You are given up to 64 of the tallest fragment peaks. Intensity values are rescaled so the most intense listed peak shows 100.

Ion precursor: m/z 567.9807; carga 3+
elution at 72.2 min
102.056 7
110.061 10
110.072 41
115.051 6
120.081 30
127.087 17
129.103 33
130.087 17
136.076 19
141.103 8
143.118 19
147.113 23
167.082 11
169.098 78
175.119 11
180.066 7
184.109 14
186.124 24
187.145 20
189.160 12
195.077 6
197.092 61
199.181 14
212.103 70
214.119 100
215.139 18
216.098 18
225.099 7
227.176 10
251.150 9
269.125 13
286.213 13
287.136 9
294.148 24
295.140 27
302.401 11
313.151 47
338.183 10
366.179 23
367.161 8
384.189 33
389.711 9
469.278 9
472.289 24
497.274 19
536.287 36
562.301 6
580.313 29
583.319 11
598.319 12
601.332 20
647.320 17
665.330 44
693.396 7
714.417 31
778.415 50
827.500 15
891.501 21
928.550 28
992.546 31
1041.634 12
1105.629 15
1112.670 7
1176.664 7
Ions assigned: 147.11 is y1, 294.15 is y2, 536.29 is y3, 665.33 is y4, 778.42 is y5, 389.71 is y5++, 891.50 is y6, 992.55 is y7, 1105.63 is y8, 1176.66 is y9, 214.12 is b2, 129.10 is y1-H2O, 130.09 is y1-NH3, 472.29 is y3-CH4SO, 601.33 is y4-CH4SO, 647.32 is y4-H2O, 714.42 is y5-CH4SO, 827.50 is y6-CH4SO, 928.55 is y7-CH4SO, 1041.63 is y8-CH4SO, 1112.67 is y9-CH4SO, 197.09 is b2-NH3, 186.12 is a2, 562.30 is parent-NH3+++, 269.13 is int NTA-H2O, 287.14 is int NTA, 295.14 is int PNT-H2O, 313.15 is int PNT, 384.19 is int PNTA, 497.27 is int PNTAL, 598.32 is int PNTALT, 102.06 is immonium E
Assignment: VNPNTALTLLEK(gg)M(ox)K
Probability correct: 0.99
Not ruled out: none
Mods: a diglycine remnant of ubiquitin on K12 and oxidation on M13 | Elemental formula: C73H128N20O24S | Precursor error: +4.2 ppm | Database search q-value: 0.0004 | Organism: Homo sapiens

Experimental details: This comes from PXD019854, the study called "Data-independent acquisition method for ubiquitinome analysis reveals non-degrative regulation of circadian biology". Sample: Homo sapiens. Experimental condition: strain: U2OS; material: cells; treatment: MG132 (proteasome inhibitor); dose: 10 µM; time: 4 h; medium: DMEM with 10% fetal bovine serum; extract: diGly (K-ε-GG) antibody enrichment; fraction: pool P1. Digestion protease: trypsin. Precursors were fragmented using HCD; instrument: Q Exactive.